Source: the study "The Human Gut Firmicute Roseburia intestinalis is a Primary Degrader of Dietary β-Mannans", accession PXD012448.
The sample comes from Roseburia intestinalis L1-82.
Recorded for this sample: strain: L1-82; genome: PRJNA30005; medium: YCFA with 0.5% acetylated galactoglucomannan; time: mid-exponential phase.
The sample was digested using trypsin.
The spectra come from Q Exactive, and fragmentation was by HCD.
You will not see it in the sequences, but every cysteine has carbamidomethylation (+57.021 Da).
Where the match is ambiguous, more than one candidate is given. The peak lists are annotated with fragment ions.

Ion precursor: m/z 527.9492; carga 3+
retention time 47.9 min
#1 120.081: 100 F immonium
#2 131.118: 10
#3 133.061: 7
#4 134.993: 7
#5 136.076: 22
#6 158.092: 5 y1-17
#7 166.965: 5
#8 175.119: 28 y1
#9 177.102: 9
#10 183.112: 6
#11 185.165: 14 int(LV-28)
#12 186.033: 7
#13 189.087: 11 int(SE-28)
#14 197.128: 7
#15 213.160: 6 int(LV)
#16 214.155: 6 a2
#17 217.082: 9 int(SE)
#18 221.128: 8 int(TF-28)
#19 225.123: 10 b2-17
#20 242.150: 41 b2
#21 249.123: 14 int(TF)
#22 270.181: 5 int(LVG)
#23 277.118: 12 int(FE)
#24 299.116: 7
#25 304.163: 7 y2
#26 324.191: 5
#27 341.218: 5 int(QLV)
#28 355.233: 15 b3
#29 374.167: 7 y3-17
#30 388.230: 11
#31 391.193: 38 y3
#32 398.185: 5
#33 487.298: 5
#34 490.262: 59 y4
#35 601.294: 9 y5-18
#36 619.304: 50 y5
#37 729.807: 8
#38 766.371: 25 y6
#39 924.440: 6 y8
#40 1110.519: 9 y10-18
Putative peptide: IQLVGFGTFEVSER - 99%
Modified residues: none
Error: +3.7 ppm
Explained intensity: 81%
Bond coverage: 9 of 13
Taxon: Roseburia intestinalis
Precursor neutral mass: 1580.826 Da
Residues the ladder does not order: I1-Q2, V4-F6, G7-T8